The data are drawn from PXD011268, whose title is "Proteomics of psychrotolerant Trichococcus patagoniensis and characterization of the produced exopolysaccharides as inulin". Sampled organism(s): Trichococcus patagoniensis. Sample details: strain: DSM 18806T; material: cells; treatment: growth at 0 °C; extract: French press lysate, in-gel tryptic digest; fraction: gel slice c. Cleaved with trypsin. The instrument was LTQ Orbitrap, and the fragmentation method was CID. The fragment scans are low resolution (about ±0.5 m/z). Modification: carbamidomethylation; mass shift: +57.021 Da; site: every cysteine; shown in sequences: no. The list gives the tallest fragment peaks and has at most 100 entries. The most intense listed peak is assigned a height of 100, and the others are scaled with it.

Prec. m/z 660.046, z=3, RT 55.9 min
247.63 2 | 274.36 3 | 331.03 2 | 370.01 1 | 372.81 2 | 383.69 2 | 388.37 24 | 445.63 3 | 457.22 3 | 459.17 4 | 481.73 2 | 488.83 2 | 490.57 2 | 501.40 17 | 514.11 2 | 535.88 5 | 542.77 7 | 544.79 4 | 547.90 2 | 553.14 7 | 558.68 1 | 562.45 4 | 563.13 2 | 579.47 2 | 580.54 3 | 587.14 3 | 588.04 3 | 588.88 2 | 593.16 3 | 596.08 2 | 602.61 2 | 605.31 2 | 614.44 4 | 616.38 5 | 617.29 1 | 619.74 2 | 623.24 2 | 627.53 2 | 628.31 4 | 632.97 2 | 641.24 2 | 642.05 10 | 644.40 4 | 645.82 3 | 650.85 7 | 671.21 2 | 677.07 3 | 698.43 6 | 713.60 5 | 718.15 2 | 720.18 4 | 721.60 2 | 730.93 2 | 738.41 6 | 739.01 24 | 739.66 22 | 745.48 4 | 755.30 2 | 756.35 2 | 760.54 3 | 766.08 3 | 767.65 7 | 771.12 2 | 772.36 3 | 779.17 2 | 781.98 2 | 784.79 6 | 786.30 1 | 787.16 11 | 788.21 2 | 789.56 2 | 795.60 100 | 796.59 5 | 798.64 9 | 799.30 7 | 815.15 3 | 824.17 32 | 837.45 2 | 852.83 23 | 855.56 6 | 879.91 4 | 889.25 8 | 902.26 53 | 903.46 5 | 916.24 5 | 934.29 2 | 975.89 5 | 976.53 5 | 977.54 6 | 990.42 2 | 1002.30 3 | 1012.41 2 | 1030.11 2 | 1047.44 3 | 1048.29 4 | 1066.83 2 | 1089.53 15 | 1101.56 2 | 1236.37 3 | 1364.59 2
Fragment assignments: 795.60 [b15 2+], 902.26 [b18 2+], 824.17 [b16 2+], 388.37 [y4], 852.83 [b17 2+], 739.66 [b14 2+], 501.40 [y5], 1089.53 [b11], 787.16 [b15-H2O 2+], 976.53 [b10], 614.44 [y6], 488.83 [b10 2+]
Matches:
1. VAYKGAASDIIFQLLGGVR: 99%
Mods: none | Formula: C91H148N24O25 | Theoretical neutral mass: 1977.1047 Da | Share of listed intensity explained: 50% | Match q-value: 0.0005 | Organism: Trichococcus patagoniensis